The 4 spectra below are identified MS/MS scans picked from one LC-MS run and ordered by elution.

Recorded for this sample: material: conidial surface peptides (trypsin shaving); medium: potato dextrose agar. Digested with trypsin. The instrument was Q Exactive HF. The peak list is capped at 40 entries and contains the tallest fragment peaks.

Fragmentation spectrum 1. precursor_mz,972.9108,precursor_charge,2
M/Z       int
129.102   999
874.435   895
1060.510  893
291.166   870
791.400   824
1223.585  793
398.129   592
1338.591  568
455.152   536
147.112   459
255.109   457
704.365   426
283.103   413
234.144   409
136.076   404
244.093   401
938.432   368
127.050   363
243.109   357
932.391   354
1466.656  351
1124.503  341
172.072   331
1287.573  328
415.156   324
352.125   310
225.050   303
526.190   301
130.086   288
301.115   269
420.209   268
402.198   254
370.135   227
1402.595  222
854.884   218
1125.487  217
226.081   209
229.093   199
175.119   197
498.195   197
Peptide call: GDAGNGADYWM[Oxidation]SRQEGSK
Confidence: 99%
Precursor error: +0.1 ppm; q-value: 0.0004; Observed mass: 1943.807 Da
Ion assignments:
  129.102 y1-18
  130.086 y1-17
  136.076 Y immonium
  147.112 y1
  172.072 int. GN
  226.081 b3-18
  229.093 int. GNG
  234.144 y2
  243.109 int. AGN
  244.093 b3
  283.103 b4-18
  291.166 y3
  301.115 b4
  398.129 b5-17
  402.198 y4-18
  415.156 b5
  420.209 y4
  455.152 b6-17
  526.190 b7-17
  704.365 y6
  791.400 y7
  874.435 y8-64
  938.432 y8
  1060.510 y9-64
  1124.503 y9
  1223.585 y10-64
  1287.573 y10
  1402.595 y11
  1466.656 y13-64

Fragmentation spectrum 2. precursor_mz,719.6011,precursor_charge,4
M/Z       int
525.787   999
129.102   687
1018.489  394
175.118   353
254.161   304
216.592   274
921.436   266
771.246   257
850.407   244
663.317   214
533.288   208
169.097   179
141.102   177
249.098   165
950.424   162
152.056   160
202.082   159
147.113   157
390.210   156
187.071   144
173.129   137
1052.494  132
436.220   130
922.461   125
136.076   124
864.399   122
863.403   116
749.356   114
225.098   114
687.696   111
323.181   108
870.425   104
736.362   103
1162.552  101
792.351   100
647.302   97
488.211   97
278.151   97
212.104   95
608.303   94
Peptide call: QDLRKPESHASHAAGGNTPANSNVSAMK
Confidence: 90%
Precursor error: -1.3 ppm; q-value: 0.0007; From protein: Uncharacterized protein (ALT_7913, A0AAN4TDQ0); Observed mass: 2874.375 Da
Ion assignments:
  129.102 y1-18
  147.113 y1
  278.151 y2
  436.220 y4
  608.303 y12-18^2+
  736.362 y7
  850.407 y8
  870.425 b17-17^2+
  921.436 y9
  1018.489 y10
  1162.552 b23-17^2+

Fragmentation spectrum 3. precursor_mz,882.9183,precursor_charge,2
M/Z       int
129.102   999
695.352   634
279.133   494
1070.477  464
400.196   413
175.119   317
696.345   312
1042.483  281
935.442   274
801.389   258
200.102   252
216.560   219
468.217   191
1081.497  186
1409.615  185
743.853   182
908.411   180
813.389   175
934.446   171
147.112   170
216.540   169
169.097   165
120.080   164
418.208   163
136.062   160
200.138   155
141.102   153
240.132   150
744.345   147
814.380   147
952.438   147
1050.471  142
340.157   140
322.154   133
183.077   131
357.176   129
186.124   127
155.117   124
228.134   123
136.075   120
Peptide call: AQREAQEQEPYRPY
Confidence: 90%
Precursor error: -0.4 ppm; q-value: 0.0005; Observed mass: 1763.822 Da
Ion assignments:
  136.075 Y immonium
  183.077 b2-17
  200.102 b2
  279.133 y2
  418.208 y3-17
  468.217 b4-17
  695.352 y5
  743.853 b12^2+
  813.389 b7
  934.446 y7-18
  935.442 y7-17
  952.438 y7
  1042.483 a9
  1070.477 b9
  1081.497 y8
  1409.615 y11

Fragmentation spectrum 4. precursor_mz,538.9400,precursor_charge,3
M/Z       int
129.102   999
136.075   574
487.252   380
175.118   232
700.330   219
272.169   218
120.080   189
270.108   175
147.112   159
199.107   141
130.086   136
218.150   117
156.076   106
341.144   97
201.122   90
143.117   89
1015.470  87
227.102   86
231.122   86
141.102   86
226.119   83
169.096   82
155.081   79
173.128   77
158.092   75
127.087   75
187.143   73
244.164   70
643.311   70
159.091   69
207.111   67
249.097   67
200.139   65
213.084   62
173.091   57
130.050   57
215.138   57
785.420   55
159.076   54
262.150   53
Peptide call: GRQATEGLSDIPGDAK
Confidence: 90%
Precursor error: -1.7 ppm; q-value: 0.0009; Observed mass: 1613.798 Da
Ion assignments:
  129.102 y1-18
  130.086 y1-17
  147.112 y1
  200.139 y2-18
  201.122 y2-17
  218.150 y2
  270.108 int. PGD
  341.144 int. PGDA
  487.252 y5
  643.311 b6
  700.330 b7
  1015.470 b10